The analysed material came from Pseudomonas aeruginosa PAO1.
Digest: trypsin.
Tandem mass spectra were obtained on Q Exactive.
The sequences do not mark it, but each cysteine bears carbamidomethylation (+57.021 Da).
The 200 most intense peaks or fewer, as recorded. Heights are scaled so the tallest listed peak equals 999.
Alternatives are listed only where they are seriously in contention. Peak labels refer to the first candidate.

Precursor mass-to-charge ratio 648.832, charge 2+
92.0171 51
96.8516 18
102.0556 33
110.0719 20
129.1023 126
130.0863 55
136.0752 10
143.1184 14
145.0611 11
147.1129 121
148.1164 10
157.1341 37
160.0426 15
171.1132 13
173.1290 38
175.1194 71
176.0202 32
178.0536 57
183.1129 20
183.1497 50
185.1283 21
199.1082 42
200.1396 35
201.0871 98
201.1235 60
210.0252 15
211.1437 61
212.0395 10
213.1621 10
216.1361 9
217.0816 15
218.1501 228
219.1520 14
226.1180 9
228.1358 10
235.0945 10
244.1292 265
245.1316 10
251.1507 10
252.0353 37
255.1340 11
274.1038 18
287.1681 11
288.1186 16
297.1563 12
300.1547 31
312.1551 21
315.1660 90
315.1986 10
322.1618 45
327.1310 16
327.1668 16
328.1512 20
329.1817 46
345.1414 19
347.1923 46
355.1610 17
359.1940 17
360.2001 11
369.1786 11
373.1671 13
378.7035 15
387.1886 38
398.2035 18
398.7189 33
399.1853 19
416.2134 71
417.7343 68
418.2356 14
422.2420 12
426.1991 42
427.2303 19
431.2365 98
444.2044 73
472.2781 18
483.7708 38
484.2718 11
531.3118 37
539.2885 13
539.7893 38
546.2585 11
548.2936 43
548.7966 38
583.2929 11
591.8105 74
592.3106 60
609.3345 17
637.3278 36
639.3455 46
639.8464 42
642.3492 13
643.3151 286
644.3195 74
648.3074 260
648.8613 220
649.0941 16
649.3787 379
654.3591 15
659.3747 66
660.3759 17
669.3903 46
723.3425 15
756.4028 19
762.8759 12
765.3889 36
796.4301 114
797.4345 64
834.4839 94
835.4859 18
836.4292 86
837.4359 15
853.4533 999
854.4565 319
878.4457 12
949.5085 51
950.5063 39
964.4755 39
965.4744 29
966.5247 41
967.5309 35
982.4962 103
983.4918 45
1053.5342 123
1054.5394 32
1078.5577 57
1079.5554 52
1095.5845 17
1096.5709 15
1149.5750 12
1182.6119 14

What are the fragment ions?
imm(E) = 102.0556, int VA-28 = 143.1184, b2 = 145.0611, int VA = 171.1132, y1 = 175.1194, int PL-28 = 183.1497, int AE = 201.0871, int PL = 211.1437, a3 = 216.1361, b3-18 = 226.1180, int GVA = 228.1358, b3 = 244.1292, b3+i = 245.1316, b4-18 = 297.1563, int VAE = 300.1547, b4 = 315.1660, y6(2+) = 322.1618, y7(2+) = 378.7035, a5 = 416.2134, b5-18 = 426.1991, y8(2+) = 427.2303, y4 = 431.2365, b5 = 444.2044, y5 = 546.2585, y6 = 643.3151, y6+i = 644.3195, y7 = 756.4028, y8-17 = 836.4292, y8-17+i = 837.4359, y8 = 853.4533, y8+i = 854.4565, y9 = 982.4962, y9+i = 983.4918, y10 = 1053.5342, y10+i = 1054.5394

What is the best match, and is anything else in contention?
1. SGVAEPLPDAQGR (0.99)
Likely co-fragmented peptide: LSEGLHQAIEAK [z=2] - y1 = 147.1129, b2 = 201.1235, y2 = 218.1501, y3 = 347.1923, b4 = 387.1886, y5 = 531.3118, b6 = 637.3278, y6 = 659.3747, b7 = 765.3889, y7 = 796.4301, b9 = 949.5085, b10 = 1078.5577, y10 = 1095.5845, y11 = 1182.6119